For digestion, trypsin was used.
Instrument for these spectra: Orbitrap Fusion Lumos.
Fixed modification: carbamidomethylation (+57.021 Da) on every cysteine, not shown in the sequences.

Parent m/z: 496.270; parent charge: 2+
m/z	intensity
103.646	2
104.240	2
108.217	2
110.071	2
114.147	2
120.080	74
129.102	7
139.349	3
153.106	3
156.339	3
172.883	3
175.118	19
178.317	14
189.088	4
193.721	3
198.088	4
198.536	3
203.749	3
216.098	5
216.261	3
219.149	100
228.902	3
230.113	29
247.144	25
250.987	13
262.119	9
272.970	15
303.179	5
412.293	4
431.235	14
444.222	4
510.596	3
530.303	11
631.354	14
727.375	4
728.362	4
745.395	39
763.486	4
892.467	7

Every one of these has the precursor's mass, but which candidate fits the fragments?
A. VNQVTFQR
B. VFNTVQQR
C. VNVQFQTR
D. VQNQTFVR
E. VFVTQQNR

B, VFNTVQQR.

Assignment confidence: high
Matched peaks:
- 175.12: y(1)
- 303.18: y(2)
- 431.24: y(3)
- 530.30: y(4)
- 631.35: y(5)
- 745.40: y(6)
- 892.47: y(7)
- 247.14: b(2)
- 727.38: y(6)-H2O
- 728.36: y(6)-NH3
- 444.22: b(4)-H2O
- 219.15: a(2)
- 198.09: int(NT-H2O)
- 216.10: int(NT)
- 262.12: int(FN)
- 120.08: immonium F